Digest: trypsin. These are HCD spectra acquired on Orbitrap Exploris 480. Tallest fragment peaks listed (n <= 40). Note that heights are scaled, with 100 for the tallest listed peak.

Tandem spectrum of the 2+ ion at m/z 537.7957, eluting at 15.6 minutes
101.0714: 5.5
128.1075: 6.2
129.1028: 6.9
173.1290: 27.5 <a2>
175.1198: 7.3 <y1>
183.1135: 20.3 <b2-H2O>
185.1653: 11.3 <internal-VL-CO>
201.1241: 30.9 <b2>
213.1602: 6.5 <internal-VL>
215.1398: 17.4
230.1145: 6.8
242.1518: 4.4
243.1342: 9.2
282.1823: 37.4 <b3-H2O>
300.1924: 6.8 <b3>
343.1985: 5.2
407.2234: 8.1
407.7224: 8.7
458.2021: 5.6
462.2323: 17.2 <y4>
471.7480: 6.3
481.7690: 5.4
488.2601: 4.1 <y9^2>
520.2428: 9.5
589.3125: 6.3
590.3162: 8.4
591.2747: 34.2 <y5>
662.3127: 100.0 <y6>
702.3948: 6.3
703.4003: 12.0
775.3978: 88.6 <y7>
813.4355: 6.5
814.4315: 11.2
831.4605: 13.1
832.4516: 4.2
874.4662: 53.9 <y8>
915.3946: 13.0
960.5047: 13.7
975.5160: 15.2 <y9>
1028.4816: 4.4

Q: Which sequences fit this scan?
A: VTVLAESAER
Certainty: very strong

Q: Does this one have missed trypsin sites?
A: None present.

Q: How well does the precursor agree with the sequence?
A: Theoretical m/z 537.7931; mass error +4.8 ppm.